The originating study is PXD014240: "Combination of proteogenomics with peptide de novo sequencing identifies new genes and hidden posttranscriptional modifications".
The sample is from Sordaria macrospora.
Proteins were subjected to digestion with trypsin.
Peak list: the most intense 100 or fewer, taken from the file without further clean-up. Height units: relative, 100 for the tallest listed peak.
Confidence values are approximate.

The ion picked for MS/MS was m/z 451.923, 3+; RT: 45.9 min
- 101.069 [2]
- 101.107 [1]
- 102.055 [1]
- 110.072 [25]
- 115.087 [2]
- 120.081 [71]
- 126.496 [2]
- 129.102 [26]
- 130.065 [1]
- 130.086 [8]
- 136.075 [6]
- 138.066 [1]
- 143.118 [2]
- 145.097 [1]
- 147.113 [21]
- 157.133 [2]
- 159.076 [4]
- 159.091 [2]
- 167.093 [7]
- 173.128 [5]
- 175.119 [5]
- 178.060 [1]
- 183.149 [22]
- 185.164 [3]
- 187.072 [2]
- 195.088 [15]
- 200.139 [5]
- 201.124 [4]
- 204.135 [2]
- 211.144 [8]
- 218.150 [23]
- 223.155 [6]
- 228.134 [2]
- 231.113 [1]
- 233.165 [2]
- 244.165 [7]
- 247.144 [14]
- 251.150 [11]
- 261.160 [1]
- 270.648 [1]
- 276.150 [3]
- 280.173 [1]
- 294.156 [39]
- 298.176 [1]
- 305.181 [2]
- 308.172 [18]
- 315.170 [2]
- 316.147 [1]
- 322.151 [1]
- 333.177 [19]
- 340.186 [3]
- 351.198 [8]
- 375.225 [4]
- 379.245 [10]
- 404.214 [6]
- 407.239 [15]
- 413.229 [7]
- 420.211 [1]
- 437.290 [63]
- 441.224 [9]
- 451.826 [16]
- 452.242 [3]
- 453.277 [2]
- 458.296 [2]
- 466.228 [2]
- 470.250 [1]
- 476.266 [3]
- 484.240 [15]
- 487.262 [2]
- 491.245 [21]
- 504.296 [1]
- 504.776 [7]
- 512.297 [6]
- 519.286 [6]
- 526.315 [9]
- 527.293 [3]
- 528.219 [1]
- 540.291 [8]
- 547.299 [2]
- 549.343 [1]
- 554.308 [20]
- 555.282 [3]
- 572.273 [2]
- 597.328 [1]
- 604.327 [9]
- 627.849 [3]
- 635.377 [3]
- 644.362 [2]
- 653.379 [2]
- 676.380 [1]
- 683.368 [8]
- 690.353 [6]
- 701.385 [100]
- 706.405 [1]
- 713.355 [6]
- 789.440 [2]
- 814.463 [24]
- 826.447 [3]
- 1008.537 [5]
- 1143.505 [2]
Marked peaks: y(1)+ (147.113), y(2)+ (218.150), y(3)+ (333.177), y(3)++ (167.093), y(4)+ (404.214), y(5)+ (491.245), y(6)+ (604.327), y(7)+ (701.385), y(7)++ (351.198), y(8)+ (814.463), y(9)++ (476.266), y(10)+ (1008.537), y(10)++ (504.776), y(11)++ (554.308), y(12)++ (627.849), b(2)+ (247.144), b(5)+ (540.291), b(5)++ (270.648), b(6)+ (653.379), y(1)-H2O+ (129.102), y(1)-NH3+ (130.086), y(2)-H2O+ (200.139), y(2)-NH3+ (201.124), y(3)-NH3+ (316.147), y(6)-NH3++ (294.156), y(7)-H2O+ (683.368), b(6)-H2O+ (635.377), a(5)+ (512.297), int SA (159.076), int LP-CO (183.149), int AN(+0.98) (187.072), int GH (195.088), int LP (211.144), int HL-CO (223.155), int HL (251.150), int PIS (298.176), int GHL (308.172), int VGHL (407.239), int FVGH (441.224), int PISAN(+0.98) (484.240), imm(K) (101.107), imm(H) (110.072), imm(F) (120.081)
ID: VFVGHLPISAN(+0.98)AK (0.99)
Calculated monoisotopic mass: 1352.7452 Da
Share of listed intensity explained: 73%
Bonds covered: 12 of 12
Source protein: Alanine--tRNA ligase (ALA1, A0A8S8ZG11)
Residues: 992-1004
Order not fixed by the main ion series: none